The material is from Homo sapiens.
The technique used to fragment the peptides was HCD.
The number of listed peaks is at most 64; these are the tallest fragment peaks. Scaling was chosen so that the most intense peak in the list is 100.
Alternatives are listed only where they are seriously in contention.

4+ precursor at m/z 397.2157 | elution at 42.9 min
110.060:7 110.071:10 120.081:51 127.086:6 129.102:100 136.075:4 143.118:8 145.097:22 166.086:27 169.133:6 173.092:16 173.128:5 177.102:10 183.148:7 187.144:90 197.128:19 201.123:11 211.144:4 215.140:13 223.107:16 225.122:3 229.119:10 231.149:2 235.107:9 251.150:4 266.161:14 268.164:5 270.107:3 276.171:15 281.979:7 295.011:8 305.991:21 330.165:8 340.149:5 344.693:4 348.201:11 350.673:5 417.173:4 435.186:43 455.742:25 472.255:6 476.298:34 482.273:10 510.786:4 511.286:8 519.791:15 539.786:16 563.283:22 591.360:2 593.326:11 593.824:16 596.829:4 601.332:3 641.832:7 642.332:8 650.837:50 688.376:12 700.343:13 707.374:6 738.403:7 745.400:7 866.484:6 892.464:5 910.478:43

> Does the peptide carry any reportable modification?
Yes, this peptide has deamidation on N12.

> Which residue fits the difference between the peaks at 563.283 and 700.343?
It works out to 137.060, which fits histidine (H) (residue mass 137.059).

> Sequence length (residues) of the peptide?
Length: 14 residues.

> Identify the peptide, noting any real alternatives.
ATLDFKPLHKPN(+0.98)GF
Confidence in the match: 0.99

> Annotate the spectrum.
imm(H) = 110.071 | imm(F) = 120.081 | a2+ = 145.097 | y1+ = 166.086 | b2+ = 173.092 | int(PL-CO) = 183.148 | int(TL-CO) = 187.144 | int(TL-H2O) = 197.128 | int(LD-CO) = 201.123 | int(PL) = 211.144 | int(TL) = 215.140 | y2+ = 223.107 | int(LD) = 229.119 | int(LH) = 251.150 | int(HK) = 266.161 | b3-H2O+ = 268.164 | int(PN(+0.98)G) = 270.107 | int(FK) = 276.171 | int(TLD) = 330.165 | int(PLH) = 348.201 | y6++ = 350.673 | y4+ = 435.186 | y8++ = 455.742 | int(KPLH) = 476.298 | y9++ = 519.791 | y5+ = 563.283 | y10++ = 593.326 | y10++ M+1 = 593.824 | y11-H2O++ = 641.832 | y11-H2O++ M+1 = 642.332 | y11++ = 650.837 | int(PLHKPN(+0.98)) = 688.376 | y6+ = 700.343 | y12++ = 707.374 | y8+ = 910.478

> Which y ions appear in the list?
y1, y2, y4, y5, y6, y8, y9, y10, y11 and y12.

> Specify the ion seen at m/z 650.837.
Peak at m/z 650.837, assigned y11++: the last 11 residues (DFKPLHKPNGF), charge 2+.